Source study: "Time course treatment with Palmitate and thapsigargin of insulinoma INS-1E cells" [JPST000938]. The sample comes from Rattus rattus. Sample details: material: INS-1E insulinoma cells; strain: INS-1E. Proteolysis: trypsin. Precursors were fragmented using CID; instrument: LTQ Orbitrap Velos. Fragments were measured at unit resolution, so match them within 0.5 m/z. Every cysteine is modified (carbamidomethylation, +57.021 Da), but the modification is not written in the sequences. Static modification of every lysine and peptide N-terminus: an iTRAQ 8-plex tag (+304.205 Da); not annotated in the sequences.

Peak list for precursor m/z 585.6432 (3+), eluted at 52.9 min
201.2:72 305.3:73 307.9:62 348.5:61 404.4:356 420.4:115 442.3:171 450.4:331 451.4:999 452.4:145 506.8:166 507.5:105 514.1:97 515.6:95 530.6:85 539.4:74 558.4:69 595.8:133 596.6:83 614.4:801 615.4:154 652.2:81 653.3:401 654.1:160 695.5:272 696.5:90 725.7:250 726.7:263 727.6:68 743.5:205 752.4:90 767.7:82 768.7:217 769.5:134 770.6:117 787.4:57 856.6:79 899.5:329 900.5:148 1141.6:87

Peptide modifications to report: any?
Yes; oxidation on M5.

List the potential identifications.
DFQGM[+15.9949]LEYK (high, 99%)

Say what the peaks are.
451.4 (y1+); 614.4 (y2+); 307.9 (y2++); 743.5 (y3+); 856.6 (y4+); 420.4 (b1+); 695.5 (b3+); 752.4 (b4+); 899.5 (b5+); 450.4 (b5++); 506.8 (b6++); 1141.6 (b7+); 653.3 (b8++); 539.4 (a2+); 452.4 (y1+ iso1); 615.4 (y2+ iso1); 696.5 (b3+ iso1); 900.5 (b5+ iso1)

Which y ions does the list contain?
y1, y2, y3 and y4.

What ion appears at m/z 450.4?
m/z 450.4 is identified as b5++, representing the first 5 residues (DFQGM), charge 2+.

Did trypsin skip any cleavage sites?
No site was missed.

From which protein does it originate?
Unconventional myosin-Va (Myo5a, Q9QYF3, Rattus norvegicus), residues 1445 to 1453.